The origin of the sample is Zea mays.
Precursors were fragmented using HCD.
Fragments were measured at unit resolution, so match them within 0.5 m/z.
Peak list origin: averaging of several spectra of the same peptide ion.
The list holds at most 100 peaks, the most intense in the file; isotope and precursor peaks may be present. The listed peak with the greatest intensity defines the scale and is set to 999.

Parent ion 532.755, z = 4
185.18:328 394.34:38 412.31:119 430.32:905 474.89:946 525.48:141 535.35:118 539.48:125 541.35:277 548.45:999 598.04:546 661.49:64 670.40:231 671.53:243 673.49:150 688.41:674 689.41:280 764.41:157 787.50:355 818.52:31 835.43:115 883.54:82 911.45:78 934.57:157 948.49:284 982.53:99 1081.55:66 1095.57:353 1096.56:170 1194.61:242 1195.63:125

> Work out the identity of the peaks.
- 430.32: y4
- 688.41: y6
- 787.50: y7
- 394.34: y7^2
- 934.57: y8
- 185.18: b2
- 948.49: b9
- 474.89: b9^2
- 1095.57: b10
- 548.45: b10^2
- 1194.61: b11
- 598.04: b11^2
- 671.53: b12^2
- 412.31: y4-H2O
- 541.35: y5-H2O
- 670.40: y6-H2O
- 535.35: b5-NH3
- 539.48: b10-H2O^2
- 982.53: b18-H2O^2
- 1096.56: b10+i
- 1195.63: b11+i

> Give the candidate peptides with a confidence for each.
IATEHHGSDFVFVEEPDAK
Estimated confidence: 99%